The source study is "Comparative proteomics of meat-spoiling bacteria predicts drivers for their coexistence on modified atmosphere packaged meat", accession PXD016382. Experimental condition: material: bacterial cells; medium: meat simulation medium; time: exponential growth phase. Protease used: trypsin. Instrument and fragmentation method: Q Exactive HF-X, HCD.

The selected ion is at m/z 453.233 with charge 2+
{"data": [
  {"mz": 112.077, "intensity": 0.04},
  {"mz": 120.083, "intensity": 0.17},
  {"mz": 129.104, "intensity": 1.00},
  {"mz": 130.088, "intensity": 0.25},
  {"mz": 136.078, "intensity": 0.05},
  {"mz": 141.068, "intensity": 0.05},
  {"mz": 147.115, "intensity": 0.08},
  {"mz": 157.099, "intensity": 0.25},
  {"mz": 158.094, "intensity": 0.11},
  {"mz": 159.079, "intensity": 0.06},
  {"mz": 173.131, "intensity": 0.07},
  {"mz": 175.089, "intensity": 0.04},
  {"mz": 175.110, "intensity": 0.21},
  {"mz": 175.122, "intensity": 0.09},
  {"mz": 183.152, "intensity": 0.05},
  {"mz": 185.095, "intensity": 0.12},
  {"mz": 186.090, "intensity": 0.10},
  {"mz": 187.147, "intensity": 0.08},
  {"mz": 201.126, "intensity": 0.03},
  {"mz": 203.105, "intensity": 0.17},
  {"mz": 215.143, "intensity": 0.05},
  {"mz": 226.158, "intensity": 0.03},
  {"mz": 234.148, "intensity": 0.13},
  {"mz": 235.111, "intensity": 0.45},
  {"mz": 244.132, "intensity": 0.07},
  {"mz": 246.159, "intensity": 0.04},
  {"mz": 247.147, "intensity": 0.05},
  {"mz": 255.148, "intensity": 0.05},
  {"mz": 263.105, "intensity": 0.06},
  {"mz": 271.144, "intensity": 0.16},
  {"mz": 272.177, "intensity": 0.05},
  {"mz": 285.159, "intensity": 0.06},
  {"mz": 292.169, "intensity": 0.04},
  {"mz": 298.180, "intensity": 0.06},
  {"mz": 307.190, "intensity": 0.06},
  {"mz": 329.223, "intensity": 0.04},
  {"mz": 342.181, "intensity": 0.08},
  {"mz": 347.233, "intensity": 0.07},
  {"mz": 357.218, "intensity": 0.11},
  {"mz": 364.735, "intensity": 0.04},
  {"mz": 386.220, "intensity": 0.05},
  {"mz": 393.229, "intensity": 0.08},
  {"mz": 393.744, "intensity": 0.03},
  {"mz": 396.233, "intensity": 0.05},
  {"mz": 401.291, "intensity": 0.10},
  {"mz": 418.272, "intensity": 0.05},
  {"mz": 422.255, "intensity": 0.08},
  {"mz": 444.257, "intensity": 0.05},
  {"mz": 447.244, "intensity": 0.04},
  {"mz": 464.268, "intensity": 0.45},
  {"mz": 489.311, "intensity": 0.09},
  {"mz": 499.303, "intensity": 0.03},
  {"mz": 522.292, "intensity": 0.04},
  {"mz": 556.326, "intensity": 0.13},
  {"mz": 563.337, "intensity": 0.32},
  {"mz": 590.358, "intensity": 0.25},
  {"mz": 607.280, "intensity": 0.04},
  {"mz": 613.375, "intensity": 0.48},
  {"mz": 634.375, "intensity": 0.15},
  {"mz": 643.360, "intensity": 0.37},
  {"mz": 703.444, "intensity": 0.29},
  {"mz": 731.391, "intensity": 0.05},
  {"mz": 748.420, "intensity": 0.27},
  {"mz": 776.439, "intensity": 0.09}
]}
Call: DFSGLNPR, 0.99
PTMs: none
Chemical formula: C39H60N12O13
Theoretical neutral mass: 904.4403 Da
Measured neutral mass: 904.451 Da
Stretches of unproven order: D1-F2
Peak identities: 120.083 -> imm. F | 158.094 -> y1-NH3 | 175.122 -> y1 | 235.111 -> a2 | 255.148 -> y2-NH3 | 263.105 -> b2 | 272.177 -> y2 | 386.220 -> y3 | 499.303 -> y4 | 556.326 -> y5 | 643.360 -> y6
Likely co-fragmented peptide: TTLTAAISK (2+, m/z 453.27): 147.115 -> y1 | 203.105 -> b2 | 234.148 -> y2 | 347.233 -> y3 | 418.272 -> y4 | 489.311 -> y5 | 590.358 -> y6 | 703.444 -> y7